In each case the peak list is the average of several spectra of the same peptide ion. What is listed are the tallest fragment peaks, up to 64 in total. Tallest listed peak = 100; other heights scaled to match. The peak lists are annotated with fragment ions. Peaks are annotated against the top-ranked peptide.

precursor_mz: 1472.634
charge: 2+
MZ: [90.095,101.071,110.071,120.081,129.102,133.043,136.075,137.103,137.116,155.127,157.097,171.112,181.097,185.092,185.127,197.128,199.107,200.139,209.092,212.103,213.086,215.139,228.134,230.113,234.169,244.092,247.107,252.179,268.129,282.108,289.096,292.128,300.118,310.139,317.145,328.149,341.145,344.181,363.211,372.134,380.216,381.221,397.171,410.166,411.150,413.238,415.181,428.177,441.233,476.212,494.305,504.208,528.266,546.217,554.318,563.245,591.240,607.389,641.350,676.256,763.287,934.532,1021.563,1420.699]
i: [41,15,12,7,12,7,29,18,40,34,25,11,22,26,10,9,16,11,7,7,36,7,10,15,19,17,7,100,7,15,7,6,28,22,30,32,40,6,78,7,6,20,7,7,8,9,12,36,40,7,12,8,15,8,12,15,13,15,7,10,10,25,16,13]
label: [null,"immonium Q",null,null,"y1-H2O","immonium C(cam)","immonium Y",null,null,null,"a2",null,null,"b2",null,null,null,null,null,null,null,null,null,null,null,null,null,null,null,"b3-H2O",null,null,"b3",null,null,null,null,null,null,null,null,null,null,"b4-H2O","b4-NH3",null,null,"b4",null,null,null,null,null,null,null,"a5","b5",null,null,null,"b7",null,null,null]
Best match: SPDQYGDNC(+57.02)EVC(+57.02)GAT(+57.02)YSPTE(+57.02)LIEPK (confidence 25%); alternatively SPDQYGDNC(+57.02)EVC(+57.02)GAT(+57.02)YSPTELIE(+57.02)PK (confidence 25%); alternatively SPDQYGDNC(+57.02)E(+57.02)VC(+57.02)GAT(+57.02)YSPTELIEPK (confidence 10%)
The doubt is over which residue is modified.

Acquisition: Sample source (organism): Escherichia coli. MS/MS fragmentation: HCD.